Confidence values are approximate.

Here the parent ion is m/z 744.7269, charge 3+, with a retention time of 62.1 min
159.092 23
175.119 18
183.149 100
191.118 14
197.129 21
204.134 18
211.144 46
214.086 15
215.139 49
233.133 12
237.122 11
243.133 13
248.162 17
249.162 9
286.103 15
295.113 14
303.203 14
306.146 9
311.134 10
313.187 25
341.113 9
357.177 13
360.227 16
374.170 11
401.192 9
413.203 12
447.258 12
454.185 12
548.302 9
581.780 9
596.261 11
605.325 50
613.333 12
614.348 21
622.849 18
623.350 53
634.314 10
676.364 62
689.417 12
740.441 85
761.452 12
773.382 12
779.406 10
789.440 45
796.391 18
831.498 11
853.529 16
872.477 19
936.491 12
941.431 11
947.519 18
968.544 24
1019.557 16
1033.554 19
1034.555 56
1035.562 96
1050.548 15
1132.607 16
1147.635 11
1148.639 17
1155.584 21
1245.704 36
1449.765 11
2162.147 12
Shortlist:
#1 AGLDNPSKPIGVFM[Oxidation]LAGTSGVGK - confident, 99%
PTMs: oxidation on M14
Monoisotopic mass: 2231.1620 Da
Precursor error: -1.4 ppm
Cleavages seen: 12 of 22
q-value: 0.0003
Neutral mass: 2231.159 Da
Stretches of unproven order: A1-D4, N5-K8, P9-G11, V12-F13, G22-K23
Peak identities: y(2) at 204.13, y(3) at 303.20, internal PSK at 313.19, b(4) at 357.18, y(4) at 360.23, y(5) at 447.26, b(5)-NH3 at 454.19, y(6) at 548.30, y(7) at 605.33, y(8) at 676.36, y(9) at 789.44, y(18)-H2O^2+ at 872.48, y(10) at 936.49, y(11)-CH4SO at 1019.56, b(11) at 1050.55, b(12)-NH3 at 1132.61, y(15) at 1449.77

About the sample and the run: Protease used: trypsin. The instrument was Q Exactive, and the fragmentation method was HCD.